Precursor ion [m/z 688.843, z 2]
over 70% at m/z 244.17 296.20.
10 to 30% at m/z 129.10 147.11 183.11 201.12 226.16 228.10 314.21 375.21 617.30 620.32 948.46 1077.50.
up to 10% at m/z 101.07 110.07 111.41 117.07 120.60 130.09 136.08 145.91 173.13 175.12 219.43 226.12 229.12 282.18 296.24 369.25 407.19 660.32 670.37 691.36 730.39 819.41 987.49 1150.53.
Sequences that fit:
* VTVEEQAGRPGAY, probability 99%
PTMs: none; Molecular formula: C59H93N17O21; Backbone bonds with an ion: 7 of 12; Peptide ends: one end was not made by the enzyme; Residues the ladder does not order: V1-T2, G8-R9, P10-Y13
Peak assignments: 101.07 immonium Q | 136.08 immonium Y | 173.13 a2 | 183.11 b2-H2O | 201.12 b2 | 226.12 internal PGA | 282.18 b3-H2O | 407.19 y4 | 620.32 y6 | 691.36 y7 | 819.41 y8 | 948.46 y9 | 1077.50 y10

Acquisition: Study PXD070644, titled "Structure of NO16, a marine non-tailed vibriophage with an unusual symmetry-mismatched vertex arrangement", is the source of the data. Organisms in this study: Vibrio anguillarum and Elsinorevirus NO16. The sample: material: SDS-PAGE gel band (60 kDa) of purified phage preparation; extract: in-gel trypsin digestion. The digesting enzyme was trypsin. Fragment spectra were generated by HCD and measured on Orbitrap Exploris 240.